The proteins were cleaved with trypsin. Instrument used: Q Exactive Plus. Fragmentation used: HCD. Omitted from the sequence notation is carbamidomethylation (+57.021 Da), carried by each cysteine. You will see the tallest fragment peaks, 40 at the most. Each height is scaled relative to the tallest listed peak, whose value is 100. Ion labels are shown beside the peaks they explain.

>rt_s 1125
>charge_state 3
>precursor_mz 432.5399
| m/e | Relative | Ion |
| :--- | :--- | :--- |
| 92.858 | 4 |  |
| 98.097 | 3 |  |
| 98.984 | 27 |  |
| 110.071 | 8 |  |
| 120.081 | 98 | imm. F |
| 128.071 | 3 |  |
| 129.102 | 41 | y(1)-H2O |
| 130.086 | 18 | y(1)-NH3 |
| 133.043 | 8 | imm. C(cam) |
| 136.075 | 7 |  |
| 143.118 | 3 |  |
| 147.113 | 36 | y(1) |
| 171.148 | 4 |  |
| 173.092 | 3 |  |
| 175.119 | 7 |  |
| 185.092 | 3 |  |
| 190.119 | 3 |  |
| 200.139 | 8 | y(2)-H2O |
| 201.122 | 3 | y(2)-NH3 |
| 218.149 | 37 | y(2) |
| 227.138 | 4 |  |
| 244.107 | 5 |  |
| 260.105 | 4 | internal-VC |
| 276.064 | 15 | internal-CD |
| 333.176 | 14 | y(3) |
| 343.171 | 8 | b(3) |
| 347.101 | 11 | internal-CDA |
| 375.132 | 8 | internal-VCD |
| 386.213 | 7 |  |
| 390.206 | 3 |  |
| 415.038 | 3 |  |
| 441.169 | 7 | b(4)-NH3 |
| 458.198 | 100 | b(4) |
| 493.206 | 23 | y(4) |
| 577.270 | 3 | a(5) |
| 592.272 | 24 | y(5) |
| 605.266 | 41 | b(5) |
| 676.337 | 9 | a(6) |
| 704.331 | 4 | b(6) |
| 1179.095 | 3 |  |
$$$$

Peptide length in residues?
Length: 11 residues.

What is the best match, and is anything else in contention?
RGEDFVVCDAK [0.99]

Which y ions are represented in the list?
y1, y2, y3, y4 and y5.

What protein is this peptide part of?
Polyhydroxyalkanoate synthesis repressor PhaR (LMG27198_11210, A0A9W6GSC4, Methylocystis echinoides), residues 38 to 48 (shared; other genes: 1).

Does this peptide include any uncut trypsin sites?
The count is 1, after R1.

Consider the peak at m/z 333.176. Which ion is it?
m/z 333.176 is assigned as y(3), that is, the last 3 residues (DAK), charge 1+.